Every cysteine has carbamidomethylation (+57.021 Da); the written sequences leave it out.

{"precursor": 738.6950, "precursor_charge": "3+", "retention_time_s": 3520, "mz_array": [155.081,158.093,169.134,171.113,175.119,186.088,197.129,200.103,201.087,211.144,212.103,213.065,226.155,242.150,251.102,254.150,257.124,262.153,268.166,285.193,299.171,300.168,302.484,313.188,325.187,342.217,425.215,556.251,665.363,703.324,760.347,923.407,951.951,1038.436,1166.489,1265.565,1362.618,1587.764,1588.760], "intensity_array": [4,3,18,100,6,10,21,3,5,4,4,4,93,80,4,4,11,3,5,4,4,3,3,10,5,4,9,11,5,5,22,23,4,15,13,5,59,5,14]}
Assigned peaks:
  158.09 y1-NH3
  169.13 PV-CO internal
  171.11 b2
  175.12 y1
  186.09 AGG internal
  197.13 PV internal
  200.10 AAG internal
  201.09 AE internal
  226.16 PK internal
  242.15 b3
  251.10 YS internal
  257.12 AAGG internal
  262.15 y2
  285.19 a4
  313.19 b4
  325.19 PVQ internal
  425.22 y3
  556.25 y4
  665.36 PKPVQD internal
  703.32 y5
  760.35 y6
  923.41 y7
  1038.44 y8
  1166.49 y9
  1265.57 y10
  1362.62 y11
  1587.76 y13
Match: GLAAGGAEPKPVQDYGFMYSR
Estimated confidence: high, 99%
Mods: none
Calculated monoisotopic mass: 2213.0575 Da
Precursor error: +2.5 ppm
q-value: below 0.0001
Measured neutral mass: 2213.063 Da
Residues whose order the peaks leave open: G1-L2, G5-E8, P9-K10

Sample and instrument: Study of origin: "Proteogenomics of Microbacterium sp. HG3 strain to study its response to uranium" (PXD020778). In terms of species, the sample is from Microbacterium sp. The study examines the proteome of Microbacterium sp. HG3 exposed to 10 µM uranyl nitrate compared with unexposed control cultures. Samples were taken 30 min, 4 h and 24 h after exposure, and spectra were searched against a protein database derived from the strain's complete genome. Digestion was done with trypsin. Run on Q Exactive HF.